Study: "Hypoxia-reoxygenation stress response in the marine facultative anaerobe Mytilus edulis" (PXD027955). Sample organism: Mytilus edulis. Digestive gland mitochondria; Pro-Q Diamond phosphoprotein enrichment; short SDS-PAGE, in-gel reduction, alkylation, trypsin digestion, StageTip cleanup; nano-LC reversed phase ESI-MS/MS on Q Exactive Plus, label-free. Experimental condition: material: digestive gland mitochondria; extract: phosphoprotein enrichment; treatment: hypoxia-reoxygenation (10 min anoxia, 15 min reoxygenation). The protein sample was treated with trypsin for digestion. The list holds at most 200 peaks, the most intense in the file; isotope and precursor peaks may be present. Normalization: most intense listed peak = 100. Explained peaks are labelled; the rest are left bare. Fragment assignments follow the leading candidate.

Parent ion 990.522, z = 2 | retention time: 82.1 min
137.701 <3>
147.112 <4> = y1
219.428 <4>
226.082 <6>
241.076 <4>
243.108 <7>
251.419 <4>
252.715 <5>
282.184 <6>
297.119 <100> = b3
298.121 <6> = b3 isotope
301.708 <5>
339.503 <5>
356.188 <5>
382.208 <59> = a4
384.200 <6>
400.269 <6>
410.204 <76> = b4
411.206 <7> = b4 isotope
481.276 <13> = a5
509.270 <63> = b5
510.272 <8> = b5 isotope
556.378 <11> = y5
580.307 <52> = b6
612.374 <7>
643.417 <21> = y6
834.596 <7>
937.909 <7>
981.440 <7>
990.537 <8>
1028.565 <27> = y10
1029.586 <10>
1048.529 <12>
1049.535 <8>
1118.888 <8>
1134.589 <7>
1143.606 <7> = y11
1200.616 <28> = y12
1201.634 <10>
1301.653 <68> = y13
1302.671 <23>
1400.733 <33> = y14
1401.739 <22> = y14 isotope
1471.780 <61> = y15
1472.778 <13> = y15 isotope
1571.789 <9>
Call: (-17.03)-QGQIVAVTGDGVNDSPALKK
Conf.: 99%
Other possibilities: none in contention
Mods: cyclisation to pyroglutamate on the N-terminus | Calculated mass: 1979.0324 Da | Explained intensity: 78% | Backbone bonds with an ion: 11 of 19 | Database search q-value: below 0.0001 | Observed mass: 1979.029 Da | Residues whose order the peaks leave open: Q1-Q3, G11-D14, P16-K19